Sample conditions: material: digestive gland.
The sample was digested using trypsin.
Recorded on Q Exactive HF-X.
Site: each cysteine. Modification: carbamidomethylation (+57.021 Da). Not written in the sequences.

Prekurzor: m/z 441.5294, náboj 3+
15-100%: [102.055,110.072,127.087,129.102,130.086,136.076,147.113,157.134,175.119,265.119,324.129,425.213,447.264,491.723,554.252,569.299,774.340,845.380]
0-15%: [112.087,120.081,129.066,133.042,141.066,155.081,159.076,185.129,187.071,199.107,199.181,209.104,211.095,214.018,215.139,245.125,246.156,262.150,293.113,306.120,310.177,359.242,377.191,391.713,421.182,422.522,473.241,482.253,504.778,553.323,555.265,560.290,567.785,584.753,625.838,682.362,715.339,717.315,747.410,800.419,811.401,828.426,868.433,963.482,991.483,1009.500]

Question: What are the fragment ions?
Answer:
175.119 → y1
262.150 → y2
425.213 → y3
554.252 → y4
717.315 → y5
774.340 → y6
845.380 → y7
491.723 → y8(2+)
584.753 → y10(2+)
422.522 → y11(3+)
155.081 → b2
245.125 → y2-NH3
127.087 → a2
306.120 → internal-GEH-H2O
324.129 → internal-GEH
421.182 → internal-PGEH
102.055 → E immonium
110.072 → H immonium
112.087 → R-NH3 immonium
136.076 → Y immonium

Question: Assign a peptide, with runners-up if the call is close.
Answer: GPGEHAGYEYSR
Confidence: firm, 99%
Lower-ranked matches: none in contention